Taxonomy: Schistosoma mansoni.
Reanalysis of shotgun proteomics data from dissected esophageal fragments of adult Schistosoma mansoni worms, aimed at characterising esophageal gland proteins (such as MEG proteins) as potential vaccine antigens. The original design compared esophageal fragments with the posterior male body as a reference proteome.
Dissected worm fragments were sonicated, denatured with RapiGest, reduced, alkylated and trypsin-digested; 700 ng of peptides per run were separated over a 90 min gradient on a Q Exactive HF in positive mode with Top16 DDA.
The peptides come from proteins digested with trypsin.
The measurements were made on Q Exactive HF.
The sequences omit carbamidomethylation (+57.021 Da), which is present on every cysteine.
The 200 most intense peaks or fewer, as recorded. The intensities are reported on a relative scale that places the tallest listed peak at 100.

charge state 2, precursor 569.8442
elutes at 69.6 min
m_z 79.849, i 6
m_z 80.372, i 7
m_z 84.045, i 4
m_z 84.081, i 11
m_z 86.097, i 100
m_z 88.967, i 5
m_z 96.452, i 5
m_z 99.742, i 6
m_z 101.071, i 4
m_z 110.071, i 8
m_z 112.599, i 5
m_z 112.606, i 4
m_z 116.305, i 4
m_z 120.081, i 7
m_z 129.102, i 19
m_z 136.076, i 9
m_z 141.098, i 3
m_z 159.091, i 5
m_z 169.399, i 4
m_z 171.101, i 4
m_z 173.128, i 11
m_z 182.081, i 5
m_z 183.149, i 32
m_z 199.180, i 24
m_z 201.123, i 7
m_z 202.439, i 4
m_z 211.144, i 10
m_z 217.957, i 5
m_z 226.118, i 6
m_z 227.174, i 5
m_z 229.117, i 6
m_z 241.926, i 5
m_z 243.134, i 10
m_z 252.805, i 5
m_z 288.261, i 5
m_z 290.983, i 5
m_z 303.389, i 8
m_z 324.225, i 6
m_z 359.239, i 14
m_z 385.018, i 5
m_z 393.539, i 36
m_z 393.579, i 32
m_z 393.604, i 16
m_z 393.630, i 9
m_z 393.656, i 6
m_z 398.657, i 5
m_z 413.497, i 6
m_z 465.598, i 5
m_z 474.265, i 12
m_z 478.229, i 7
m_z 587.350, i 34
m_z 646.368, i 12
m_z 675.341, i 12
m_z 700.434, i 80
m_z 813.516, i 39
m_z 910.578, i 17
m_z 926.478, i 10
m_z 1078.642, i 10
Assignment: LDPLLIDLAR [very strong, 99%]
Modifications: none
Elemental formula: C52H91N13O15
Mass error: -1.7 ppm
Bond coverage: 6 of 9
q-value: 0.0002
From protein: Translational activator gcn1-related (A0A3Q0KMA0)
Organism: Schistosoma mansoni
Observed mass: 1137.674 Da
Matched peaks: 359.24 = y3 | 474.27 = y4 | 587.35 = y5 | 700.43 = y6 | 813.52 = y7 | 229.12 = b2 | 201.12 = a2 | 183.15 = internal PL-CO | 199.18 = internal LL-CO | 211.14 = internal PL | 227.17 = internal LL | 324.23 = internal PLL | 86.10 = imm(L/I)